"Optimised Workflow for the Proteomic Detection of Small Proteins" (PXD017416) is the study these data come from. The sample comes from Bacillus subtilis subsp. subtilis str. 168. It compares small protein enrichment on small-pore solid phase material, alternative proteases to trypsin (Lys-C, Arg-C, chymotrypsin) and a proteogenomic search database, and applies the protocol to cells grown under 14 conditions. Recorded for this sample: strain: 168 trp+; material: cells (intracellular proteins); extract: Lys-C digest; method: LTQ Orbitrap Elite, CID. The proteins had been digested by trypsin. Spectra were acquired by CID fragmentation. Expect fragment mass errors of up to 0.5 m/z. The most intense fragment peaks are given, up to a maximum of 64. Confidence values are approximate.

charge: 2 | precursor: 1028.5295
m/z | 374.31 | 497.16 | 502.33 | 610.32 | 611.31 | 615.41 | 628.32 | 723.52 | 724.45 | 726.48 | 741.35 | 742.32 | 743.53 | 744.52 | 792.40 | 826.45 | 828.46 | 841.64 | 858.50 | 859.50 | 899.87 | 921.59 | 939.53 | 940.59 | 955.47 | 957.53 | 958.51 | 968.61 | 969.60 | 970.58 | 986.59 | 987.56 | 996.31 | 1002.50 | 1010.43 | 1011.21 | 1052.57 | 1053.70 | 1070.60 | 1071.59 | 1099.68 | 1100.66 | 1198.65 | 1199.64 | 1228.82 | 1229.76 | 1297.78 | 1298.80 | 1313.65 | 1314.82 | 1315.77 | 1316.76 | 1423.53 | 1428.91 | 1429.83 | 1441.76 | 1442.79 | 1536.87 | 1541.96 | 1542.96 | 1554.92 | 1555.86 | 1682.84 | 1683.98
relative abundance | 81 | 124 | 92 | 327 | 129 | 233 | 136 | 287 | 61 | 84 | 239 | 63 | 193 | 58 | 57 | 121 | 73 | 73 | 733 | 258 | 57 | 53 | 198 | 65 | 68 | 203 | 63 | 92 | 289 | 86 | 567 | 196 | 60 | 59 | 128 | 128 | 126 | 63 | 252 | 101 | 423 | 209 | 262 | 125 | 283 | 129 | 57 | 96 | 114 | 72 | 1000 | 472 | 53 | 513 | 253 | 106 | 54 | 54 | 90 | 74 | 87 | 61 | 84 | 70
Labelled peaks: {"y3": 374.31, "b5-18": 497.16, "y4": 502.33, "b6-18": 610.32, "y5": 615.41, "b6": 628.32, "b7-18": 723.52, "y6-17": 726.48, "b7": 741.35, "b7 M+1": 742.32, "y6": 743.53, "y6 M+1": 744.52, "b8": 828.46, "y7-17": 841.64, "y7": 858.50, "y7 M+1": 859.50, "b9-18": 939.53, "b9": 957.53, "b9 M+1": 958.51, "y8-18": 968.61, "y8-17": 969.60, "y8-17 M+1": 970.58, "y8": 986.59, "y8 M+1": 987.56, "b10-18": 1052.57, "b10": 1070.60, "b10 M+1": 1071.59, "y9": 1099.68, "y9 M+1": 1100.66, "b11": 1198.65, "b11 M+1": 1199.64, "y10": 1228.82, "y10 M+1": 1229.76, "y11-18": 1297.78, "y11-17": 1298.80, "b12": 1313.65, "b12 M+1": 1314.82, "y11": 1315.77, "y11 M+1": 1316.76, "y12": 1428.91, "y12 M+1": 1429.83, "b13": 1441.76, "b13 M+1": 1442.79, "b14-18": 1536.87, "y13": 1541.96, "y13 M+1": 1542.96, "b14": 1554.92, "b14 M+1": 1555.86, "b15": 1682.84, "b15 M+1": 1683.98}
Assignment: EGAEQIISEIQN[Deamidated]QLQNLK (confidence 0.85) / EGAEQIISEIQNQ[Deamidated]LQNLK (confidence 0.15)
The site of the modification is ambiguous.
Modifications: deamidation on N12 | Molecular formula: C87H146N24O33 | Calculated monoisotopic mass: 2055.0484 Da | Explained intensity: 90% | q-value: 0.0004 | Organism: Bacillus subtilis | Precursor neutral mass: 2055.044 Da | Residues the ladder does not order: E1-Q5, N16-K18